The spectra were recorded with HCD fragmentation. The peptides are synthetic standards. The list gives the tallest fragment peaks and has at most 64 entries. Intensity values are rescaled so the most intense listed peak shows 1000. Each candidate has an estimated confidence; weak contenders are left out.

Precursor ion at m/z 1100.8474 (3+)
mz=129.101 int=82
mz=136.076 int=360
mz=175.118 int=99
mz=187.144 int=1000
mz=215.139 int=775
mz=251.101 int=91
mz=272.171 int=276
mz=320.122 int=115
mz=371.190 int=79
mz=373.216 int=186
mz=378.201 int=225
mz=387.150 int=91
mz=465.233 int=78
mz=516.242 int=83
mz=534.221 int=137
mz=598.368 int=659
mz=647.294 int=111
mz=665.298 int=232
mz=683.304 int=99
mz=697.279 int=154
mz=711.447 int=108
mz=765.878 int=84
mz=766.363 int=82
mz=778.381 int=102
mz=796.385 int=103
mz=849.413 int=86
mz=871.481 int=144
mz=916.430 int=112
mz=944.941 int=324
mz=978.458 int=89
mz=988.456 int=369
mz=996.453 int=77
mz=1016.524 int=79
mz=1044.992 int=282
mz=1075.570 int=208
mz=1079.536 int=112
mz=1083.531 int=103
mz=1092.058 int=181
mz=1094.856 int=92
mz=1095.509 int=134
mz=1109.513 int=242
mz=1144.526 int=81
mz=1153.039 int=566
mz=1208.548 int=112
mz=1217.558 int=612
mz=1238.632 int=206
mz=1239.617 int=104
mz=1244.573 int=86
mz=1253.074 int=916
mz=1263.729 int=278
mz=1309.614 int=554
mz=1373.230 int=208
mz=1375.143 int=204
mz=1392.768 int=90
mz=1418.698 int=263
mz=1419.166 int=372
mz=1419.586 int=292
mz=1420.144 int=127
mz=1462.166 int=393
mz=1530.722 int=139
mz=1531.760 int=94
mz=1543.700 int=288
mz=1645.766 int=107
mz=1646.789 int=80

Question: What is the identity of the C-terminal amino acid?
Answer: Arginine [R].

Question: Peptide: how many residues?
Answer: It has 28 residues.

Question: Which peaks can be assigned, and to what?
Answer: 175.12 y1; 272.17 y2; 373.22 y3; 598.37 y5; 711.45 y6; 871.48 y7; 1075.57 y9; 1238.63 y10; 1530.72 y12; 765.88 y12²⁺; 1645.77 y13; 916.43 y14²⁺; 944.94 y15²⁺; 988.46 y16²⁺; 1044.99 y17²⁺; 1109.51 y18²⁺; 1153.04 y19²⁺; 1217.56 y20²⁺; 1253.07 y21²⁺; 1309.61 y22²⁺; 1375.14 y23²⁺; 1462.17 y25²⁺; 1543.70 y26²⁺; 215.14 b2; 378.20 b3; 465.23 b4; 683.30 b6; 796.39 b7; 996.45 b9; 1144.53 y19-NH3²⁺; 1208.55 y20-H2O²⁺; 1244.57 y21-NH3²⁺; 665.30 b6-H2O; 778.38 b7-H2O; 849.41 b8-H2O; 978.46 b9-H2O; 187.14 a2; 1094.86 parent-H2O³⁺; 251.10 YS internal; 136.08 imm. Y

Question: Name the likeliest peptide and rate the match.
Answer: TLYSSMLAESELSGWDYEYGFC[Carbamidomethyl]LPKTPR (confidence 0.99)

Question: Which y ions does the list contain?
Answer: y1, y2, y3, y5, y6, y7, y9, y10, y12, y13, y14, y15, y16, y17, y18, y19, y20, y21, y22, y23, y25 and y26.

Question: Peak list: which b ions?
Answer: b2, b3, b4, b6, b7 and b9.

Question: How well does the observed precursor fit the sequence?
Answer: We calculate m/z 1100.8458, so the error is +1.5 ppm.

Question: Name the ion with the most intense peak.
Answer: The identity of the m/z 187.144 peak is a2: the first 2 residues (TL), charge 1+, minus CO.